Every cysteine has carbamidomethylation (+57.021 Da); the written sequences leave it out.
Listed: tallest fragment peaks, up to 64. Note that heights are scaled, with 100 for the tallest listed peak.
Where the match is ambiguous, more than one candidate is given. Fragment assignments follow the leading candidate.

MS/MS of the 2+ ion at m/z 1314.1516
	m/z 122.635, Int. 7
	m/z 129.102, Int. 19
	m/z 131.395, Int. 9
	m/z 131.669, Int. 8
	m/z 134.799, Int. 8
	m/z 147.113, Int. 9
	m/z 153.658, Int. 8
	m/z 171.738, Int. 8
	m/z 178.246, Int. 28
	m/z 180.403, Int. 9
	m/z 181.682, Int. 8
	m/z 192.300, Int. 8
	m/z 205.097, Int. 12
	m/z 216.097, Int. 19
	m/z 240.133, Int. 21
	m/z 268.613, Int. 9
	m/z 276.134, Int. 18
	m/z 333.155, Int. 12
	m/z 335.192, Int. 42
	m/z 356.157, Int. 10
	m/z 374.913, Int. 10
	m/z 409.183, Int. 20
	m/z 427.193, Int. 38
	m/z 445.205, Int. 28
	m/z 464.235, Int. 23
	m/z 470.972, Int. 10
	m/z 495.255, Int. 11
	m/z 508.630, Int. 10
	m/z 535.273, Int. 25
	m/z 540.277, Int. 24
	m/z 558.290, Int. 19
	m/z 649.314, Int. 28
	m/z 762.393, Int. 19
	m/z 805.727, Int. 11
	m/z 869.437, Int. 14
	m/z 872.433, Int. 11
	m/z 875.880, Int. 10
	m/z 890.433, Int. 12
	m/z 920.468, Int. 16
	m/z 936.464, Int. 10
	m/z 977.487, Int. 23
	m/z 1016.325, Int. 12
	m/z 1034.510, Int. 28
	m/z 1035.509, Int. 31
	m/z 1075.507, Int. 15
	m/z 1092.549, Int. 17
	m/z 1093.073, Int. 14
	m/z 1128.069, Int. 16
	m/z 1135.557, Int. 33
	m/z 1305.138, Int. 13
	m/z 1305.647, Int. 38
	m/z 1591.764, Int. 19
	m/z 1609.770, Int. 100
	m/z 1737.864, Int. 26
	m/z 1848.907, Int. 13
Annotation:
mz,ion
129.102,y1-H2O
147.113,y1
205.097,int(GF)
216.097,int(TN)
276.134,int(FQ)
333.155,int(GFQ)
335.192,y3
356.157,b4-H2O
427.193,b5-H2O
445.205,b5
464.235,y4
535.273,y5
540.277,b6-H2O
558.290,b6
649.314,y6
869.437,y17^2+
872.433,b9-H2O
890.433,b9
920.468,y9
977.487,y10
1034.510,y11
1035.509,y20^2+
1135.557,y12
1305.138,p-H2O^2+
1305.647,p-NH3^2+
1591.764,y16-H2O
1609.770,y16
1737.864,y17
ID: GTNTAIGFQKP(ox)M(ox)TITGGGTLNAESTK (confidence 0.70)
Measured neutral mass: 2626.289 Da

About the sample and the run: Sample species: Prevotella intermedia ATCC 25611 = DSM 20706. The sample: strain: ATCC 25611. The proteins had been digested by trypsin. Spectra from Orbitrap Fusion Lumos.